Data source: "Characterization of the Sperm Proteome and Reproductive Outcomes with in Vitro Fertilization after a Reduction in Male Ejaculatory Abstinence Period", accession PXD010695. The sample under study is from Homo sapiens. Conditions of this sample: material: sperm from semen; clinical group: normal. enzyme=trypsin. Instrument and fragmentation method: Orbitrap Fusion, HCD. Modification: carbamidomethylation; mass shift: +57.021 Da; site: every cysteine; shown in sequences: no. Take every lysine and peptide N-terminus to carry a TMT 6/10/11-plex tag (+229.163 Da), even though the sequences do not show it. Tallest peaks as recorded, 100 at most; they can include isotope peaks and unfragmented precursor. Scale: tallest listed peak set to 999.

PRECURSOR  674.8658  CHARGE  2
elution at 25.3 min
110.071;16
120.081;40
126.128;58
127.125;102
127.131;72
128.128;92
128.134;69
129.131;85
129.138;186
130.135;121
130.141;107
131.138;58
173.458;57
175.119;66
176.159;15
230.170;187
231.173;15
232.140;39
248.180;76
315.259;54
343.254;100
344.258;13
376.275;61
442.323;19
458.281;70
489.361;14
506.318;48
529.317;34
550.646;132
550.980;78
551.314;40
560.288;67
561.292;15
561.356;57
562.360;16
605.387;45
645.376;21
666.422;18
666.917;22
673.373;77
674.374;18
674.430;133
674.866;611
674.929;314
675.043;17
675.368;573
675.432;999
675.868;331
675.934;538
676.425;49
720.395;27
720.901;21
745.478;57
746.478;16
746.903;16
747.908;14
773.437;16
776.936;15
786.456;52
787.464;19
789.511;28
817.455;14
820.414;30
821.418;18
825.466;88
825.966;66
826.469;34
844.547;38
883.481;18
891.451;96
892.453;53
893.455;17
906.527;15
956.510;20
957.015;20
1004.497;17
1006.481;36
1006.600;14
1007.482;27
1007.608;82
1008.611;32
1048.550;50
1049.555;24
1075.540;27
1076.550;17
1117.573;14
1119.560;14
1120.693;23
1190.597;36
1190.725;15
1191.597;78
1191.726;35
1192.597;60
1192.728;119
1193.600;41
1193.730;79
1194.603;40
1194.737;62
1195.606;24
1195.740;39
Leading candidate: LDAPFCAAVR (very strong, 99%)
Molecular formula: C57[13C]4H98N15[15N]O16S
Error: -0.1 ppm
Matched intensity: 43%
Backbone bonds with an ion: 7 of 9
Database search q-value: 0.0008
Annotation: {"120.081": "imm. F", "126.128": "reporter", "127.125": "reporter", "127.131": "reporter", "128.128": "reporter", "128.134": "reporter", "129.131": "reporter", "129.138": "reporter", "130.135": "reporter", "130.141": "reporter", "131.138": "reporter", "175.119": "y1", "230.170": "tag ion", "231.173": "tag ion M+1", "315.259": "a1", "343.254": "b1", "344.258": "b1 M+1", "458.281": "b2", "529.317": "b3", "674.866": "prec^2+", "675.368": "prec^2+ M+1", "675.868": "prec^2+ M+2", "773.437": "b5", "820.414": "y7", "821.418": "y7 M+1", "891.451": "y8", "892.453": "y8 M+1", "893.455": "y8 M+2", "1004.497": "b7", "1006.481": "y9", "1007.482": "y9 M+1", "1075.540": "b8", "1076.550": "b8 M+1"}